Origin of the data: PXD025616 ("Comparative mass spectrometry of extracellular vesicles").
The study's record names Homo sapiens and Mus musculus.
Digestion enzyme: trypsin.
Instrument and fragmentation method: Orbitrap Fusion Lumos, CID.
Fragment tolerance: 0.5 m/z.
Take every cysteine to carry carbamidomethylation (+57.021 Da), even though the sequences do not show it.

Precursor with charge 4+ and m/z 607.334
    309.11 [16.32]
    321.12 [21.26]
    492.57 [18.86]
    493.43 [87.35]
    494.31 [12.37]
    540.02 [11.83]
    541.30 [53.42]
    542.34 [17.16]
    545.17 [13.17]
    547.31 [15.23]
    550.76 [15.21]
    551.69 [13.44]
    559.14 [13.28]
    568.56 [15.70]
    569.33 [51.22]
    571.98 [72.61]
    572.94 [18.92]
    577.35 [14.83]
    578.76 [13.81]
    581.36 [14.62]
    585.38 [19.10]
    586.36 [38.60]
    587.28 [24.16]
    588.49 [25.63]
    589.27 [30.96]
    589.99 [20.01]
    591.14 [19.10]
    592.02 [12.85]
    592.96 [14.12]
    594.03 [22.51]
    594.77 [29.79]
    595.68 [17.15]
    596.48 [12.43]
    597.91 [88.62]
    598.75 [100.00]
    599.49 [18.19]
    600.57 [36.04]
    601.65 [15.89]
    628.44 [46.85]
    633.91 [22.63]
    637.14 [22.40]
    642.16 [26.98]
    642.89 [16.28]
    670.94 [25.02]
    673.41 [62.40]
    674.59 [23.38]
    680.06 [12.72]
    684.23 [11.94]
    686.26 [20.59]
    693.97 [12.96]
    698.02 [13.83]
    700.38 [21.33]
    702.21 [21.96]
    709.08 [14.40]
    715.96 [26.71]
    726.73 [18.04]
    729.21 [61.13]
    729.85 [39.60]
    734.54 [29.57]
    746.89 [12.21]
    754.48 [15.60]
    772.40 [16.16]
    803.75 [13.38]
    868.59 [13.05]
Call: QLSSSGRPTASVIPSGVEWIKAR
Conf.: 90%
PTMs: none
Formula: C106H176N32O33
Calculated monoisotopic mass: 2425.3078 Da
Backbone bonds with an ion: 5 of 22
Source protein: Sulfide:quinone oxidoreductase, mitochondrial (SQOR, Q9Y6N5)
Residues: 95-117
Taxon: Homo sapiens
Precursor neutral mass: 2425.307 Da
Residues the ladder does not order: Q1-L2, S3-A10, S11-V12, P14-E18, W19-R23
Labelled peaks: 673.41 (y5) | 571.98 (y10^2) | 628.44 (y11^2 +I) | 729.21 (y21^3) | 493.43 (b10^2) | 586.36 (b12^2 +SV) | 642.89 (b13^2 +I) | 674.59 (y5+i)